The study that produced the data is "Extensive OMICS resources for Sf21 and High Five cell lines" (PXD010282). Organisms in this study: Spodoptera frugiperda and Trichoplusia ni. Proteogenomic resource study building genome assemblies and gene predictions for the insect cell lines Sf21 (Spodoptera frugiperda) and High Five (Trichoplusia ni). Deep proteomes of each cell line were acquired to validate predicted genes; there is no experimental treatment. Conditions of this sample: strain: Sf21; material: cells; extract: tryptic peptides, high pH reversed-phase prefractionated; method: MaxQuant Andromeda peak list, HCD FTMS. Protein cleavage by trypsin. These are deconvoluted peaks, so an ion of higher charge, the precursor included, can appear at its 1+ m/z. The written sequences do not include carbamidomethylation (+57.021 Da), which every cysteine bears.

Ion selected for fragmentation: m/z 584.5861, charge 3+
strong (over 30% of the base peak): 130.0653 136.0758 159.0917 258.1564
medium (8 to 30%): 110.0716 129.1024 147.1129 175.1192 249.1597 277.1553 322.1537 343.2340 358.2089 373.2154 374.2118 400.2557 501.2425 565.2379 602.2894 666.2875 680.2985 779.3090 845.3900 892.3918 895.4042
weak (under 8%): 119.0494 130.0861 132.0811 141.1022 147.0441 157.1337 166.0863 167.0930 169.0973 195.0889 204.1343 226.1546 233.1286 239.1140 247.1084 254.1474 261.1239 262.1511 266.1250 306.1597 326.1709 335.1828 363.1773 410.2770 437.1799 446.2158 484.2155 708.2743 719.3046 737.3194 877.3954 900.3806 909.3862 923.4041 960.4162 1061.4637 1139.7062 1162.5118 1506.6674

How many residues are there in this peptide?
Length: 15 residues.

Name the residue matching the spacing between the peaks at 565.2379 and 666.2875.
The gap amounts to 101.0496; the matching residue is threonine (T) at residue mass 101.0477.

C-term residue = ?
Arginine, written R.

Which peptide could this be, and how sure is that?
YPAGHTTDGWTQDM(+15.99)R
Conf.: 99%

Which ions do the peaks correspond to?
* 110.0716 = H immonium
* 136.0758 = Y immonium
* 159.0917 = W immonium
* 175.1192 = y(1)+
* 233.1286 = a(2)+
* 258.1564 = y(2)-CH4SO+
* 261.1239 = b(2)+
* 266.1250 = int. AGH
* 322.1537 = y(2)+
* 363.1773 = int. PAGH
* 437.1799 = y(3)+
* 501.2425 = y(4)-CH4SO+
* 565.2379 = y(4)+
* 602.2894 = y(5)-CH4SO+
* 666.2875 = y(5)+
* 737.3194 = y(13)-H2O++
* 845.3900 = y(7)-CH4SO+
* 900.3806 = b(9)+
* 909.3862 = y(7)+
* 960.4162 = y(8)-CH4SO+
* 1061.4637 = y(9)-CH4SO+
* 1162.5118 = y(10)-CH4SO+

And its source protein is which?
Piwi-like protein Siwi (LOC118265711, A0A2H1VJ96, Spodoptera frugiperda), residues 499 to 513.